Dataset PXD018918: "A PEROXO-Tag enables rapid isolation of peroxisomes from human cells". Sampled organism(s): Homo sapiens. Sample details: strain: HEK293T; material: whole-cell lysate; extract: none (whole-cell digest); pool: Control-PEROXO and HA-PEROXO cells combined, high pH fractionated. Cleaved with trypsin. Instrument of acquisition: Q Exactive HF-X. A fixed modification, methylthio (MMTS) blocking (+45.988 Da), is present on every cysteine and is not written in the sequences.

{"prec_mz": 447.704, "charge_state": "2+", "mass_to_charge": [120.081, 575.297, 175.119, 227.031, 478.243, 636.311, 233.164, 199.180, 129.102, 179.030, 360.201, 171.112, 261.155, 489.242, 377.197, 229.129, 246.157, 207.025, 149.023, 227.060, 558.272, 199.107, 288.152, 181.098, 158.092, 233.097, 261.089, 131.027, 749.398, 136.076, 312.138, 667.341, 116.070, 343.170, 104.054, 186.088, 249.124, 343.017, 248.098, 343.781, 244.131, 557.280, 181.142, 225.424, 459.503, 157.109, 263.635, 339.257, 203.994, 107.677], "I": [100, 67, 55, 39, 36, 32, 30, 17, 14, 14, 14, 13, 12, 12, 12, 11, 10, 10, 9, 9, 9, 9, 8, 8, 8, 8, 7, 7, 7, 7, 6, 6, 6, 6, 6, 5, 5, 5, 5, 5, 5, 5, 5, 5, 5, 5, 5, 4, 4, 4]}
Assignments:
- immonium M, 104.054
- y1-H2O, 157.109
- y1-NH3, 158.092
- y1, 175.119
- a2, 179.030
- b2, 207.025
- y2-NH3, 229.129
- y2, 246.157
- y5^2, 288.152
- y3, 377.197
- y4, 478.243
- y5-NH3, 558.272
- y5, 575.297
Best hit: GCIPTMAR (confidence 99%)
Molecular formula: C35H63N11O10S3
Matched intensity: 36%
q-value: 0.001
Protein: Mitochondrial 2-oxoglutarate/malate carrier protein (SLC25A11, Q02978)
Organism: Homo sapiens
Measured neutral mass: 893.393 Da
Order taken from the database: G1-C2